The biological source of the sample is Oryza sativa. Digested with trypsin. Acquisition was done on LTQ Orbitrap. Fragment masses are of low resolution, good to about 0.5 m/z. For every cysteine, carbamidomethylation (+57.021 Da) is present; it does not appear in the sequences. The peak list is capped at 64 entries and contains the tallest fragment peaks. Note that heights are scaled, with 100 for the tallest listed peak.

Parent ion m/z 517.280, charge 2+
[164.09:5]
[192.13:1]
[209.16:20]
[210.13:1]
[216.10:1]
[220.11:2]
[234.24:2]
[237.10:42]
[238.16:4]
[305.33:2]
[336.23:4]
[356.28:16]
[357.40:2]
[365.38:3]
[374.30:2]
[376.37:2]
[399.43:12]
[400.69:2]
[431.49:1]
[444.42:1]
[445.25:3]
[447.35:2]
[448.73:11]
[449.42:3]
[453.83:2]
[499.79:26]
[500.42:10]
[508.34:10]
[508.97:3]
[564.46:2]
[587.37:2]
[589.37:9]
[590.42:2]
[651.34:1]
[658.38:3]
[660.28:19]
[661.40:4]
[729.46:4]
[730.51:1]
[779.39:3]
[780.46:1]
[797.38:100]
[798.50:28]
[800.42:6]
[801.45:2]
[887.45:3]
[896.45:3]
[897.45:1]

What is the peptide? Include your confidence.
HVHAAAAAASK [99%]

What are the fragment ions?
797.38 is y9, 237.10 is b2, 798.50 is y9 M+1, 209.16 is a2, 660.28 is y8, 356.28 is b3-H2O, 399.43 is y9^2, 448.73 is y10^2, 508.34 is parent-H2O^2, 589.37 is y7, 800.42 is b9, 661.40 is y8 M+1, 729.46 is b8, 779.39 is y9-H2O, 365.38 is b8^2, 896.45 is y10, 445.25 is b4, 887.45 is b10, 658.38 is b7, 357.40 is b3-H2O M+1, 234.24 is y2, 801.45 is b9 M+1, 590.42 is y7 M+1, 897.45 is y10 M+1, 730.51 is b8 M+1

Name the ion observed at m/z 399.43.
For m/z 399.43, the assignment is y9^2: the last 9 residues (HAAAAAASK), charge 2+.

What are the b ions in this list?
b2, b4, b7, b8, b9 and b10.